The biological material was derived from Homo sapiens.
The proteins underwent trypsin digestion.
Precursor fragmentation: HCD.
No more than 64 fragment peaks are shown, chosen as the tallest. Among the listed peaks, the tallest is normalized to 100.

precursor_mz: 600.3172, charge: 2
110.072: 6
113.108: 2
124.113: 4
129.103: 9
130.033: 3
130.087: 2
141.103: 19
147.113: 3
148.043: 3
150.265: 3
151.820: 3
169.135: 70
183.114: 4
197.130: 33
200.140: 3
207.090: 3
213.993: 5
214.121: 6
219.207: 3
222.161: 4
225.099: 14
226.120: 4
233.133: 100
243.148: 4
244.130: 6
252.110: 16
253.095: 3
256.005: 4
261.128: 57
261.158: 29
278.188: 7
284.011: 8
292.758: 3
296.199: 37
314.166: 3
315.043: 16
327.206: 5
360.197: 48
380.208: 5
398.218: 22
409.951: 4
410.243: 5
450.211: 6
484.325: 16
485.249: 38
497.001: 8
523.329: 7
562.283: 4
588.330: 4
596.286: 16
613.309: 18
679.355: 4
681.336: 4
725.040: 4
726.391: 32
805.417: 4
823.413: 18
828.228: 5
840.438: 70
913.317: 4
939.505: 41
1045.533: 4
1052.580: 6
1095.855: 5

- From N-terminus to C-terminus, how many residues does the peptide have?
  It contains 10 residues.

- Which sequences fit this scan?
  M[Oxidation]LVNLQSHNK - 0.99

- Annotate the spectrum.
  233.133: a(2), 840.438: y(7), 261.128: b(2), 360.197: b(3), 939.505: y(8), 485.249: y(4), 296.199: b(3)-CH4SO, 197.130: b(2)-CH4SO, 726.391: y(6), 261.158: y(2), 398.218: y(3), 823.413: y(7)-NH3, 613.309: y(5), 596.286: y(5)-NH3, 252.110: internal HN, 225.099: internal SH, 129.103: y(1)-H2O, 523.329: b(5)-CH4SO, 214.121: internal VN, 110.072: imm. H, 244.130: y(2)-NH3, 380.208: y(3)-H2O, 410.243: b(4)-CH4SO, 327.206: internal LVN, 243.148: y(2)-H2O, 207.090: internal SH-H2O, 147.113: y(1), 130.087: y(1)-NH3

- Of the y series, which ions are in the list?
  y1, y2, y3, y4, y5, y6, y7 and y8.